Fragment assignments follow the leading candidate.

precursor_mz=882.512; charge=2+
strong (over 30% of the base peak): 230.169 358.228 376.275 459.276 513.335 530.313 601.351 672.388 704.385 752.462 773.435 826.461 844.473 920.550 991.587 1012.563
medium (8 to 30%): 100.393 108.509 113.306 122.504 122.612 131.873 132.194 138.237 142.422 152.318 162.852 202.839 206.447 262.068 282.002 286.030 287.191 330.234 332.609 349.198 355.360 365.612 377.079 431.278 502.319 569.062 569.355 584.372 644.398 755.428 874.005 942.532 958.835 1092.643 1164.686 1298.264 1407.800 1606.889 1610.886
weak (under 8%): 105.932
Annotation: 376.275 = y1 +K(tmt) | 513.335 = y2 +H | 584.372 = y3 +A | 752.462 = y5 +PA | 920.550 = y7 +PA | 991.587 = y8 +A | 1092.643 = y9 +T | 287.191 = b1 +(tmt)-G | 358.228 = b2 +A | 459.276 = b3 +T | 530.313 = b4 +A | 601.351 = b5 +A | 672.388 = b6 +A | 773.435 = b7 +T | 844.473 = b8 +A | 1012.563 = b10 +PA | 755.428 = b7-H2O | 826.461 = b8-H2O | 330.234 = a2 | 431.278 = a3 | 502.319 = a4 | 874.005 = precursor-NH3²⁺ | 230.169 = whole tag
Proposed sequence: (tmt)-GATAAATAPAPAAHK(tmt)
Probability correct: 0.99
Mods: a TMT 6/10/11-plex tag on the N-terminus and a TMT 6/10/11-plex tag on K15
Elemental formula: C72[13C]8H132N20[15N]2O22
Calculated monoisotopic mass: 1763.0096 Da
Share of listed intensity explained: 72%
Bonds covered: 12 of 14
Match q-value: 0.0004
Measured neutral mass: 1763.009 Da

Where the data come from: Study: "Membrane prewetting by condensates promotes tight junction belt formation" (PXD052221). Derived from Canis lupus familiaris. Time-resolved APEX2 proximity proteomics of ZO-1 in MDCK-II cells after a calcium switch, to follow how tight junction composition changes during belt assembly. Samples are compared with the calcium-depleted state (time zero) using TMT10plex labelling. Recorded for this sample: strain: MDCK-II. Enzyme: trypsin. Instrument used: Orbitrap Fusion Lumos.